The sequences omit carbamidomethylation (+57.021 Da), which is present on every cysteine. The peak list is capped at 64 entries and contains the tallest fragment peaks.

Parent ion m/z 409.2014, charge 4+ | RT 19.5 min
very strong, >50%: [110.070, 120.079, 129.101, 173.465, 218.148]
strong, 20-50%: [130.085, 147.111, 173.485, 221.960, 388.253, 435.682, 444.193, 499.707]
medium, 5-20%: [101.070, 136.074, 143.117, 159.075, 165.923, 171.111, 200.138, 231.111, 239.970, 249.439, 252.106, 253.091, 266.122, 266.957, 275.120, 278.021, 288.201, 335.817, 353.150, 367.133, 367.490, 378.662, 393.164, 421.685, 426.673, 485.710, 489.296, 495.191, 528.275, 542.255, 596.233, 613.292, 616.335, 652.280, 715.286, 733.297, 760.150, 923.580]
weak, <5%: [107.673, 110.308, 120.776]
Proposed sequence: GGHDAGTHHQFTGIAK [99%]
Chemical formula: C70H104N24O22 | Theoretical neutral mass: 1632.7757 Da | Bond coverage: 12 of 15 | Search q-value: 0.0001 | Source protein: ATP synthase membrane subunit K, mitochondrial (H4Q32_004874, A0ABQ8N060) | Protein's organism: Labeo rohita | Observed mass: 1632.776 Da | Stretches of unproven order: G1-H3, A5-G6
Fragment ions: 147.11 -> y1 | 218.15 -> y2 | 388.25 -> y4 | 489.30 -> y5 | 252.11 -> b3 | 367.13 -> b4 | 495.19 -> b6 | 596.23 -> b7 | 733.30 -> b8 | 435.68 -> b9++ | 499.71 -> b10++ | 652.28 -> b13++ | 129.10 -> y1-H2O | 130.09 -> y1-NH3 | 200.14 -> y2-H2O | 715.29 -> b8-H2O | 426.67 -> b9-H2O++ | 143.12 -> internal GI-CO | 159.08 -> internal GT | 171.11 -> internal GI | 253.09 -> internal HD | 266.12 -> internal HQ | 275.12 -> internal HH | 101.07 -> imm(Q) | 110.07 -> imm(H) | 120.08 -> imm(F)

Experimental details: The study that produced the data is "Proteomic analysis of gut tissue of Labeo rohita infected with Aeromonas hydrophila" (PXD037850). The sample analysed here came from Labeo rohita. Experimental condition: material: intestine tissue; treatment: vehicle (PBS injection); time: 48 hours post infection. Digestion enzyme: trypsin. Acquisition: HCD on Orbitrap Fusion.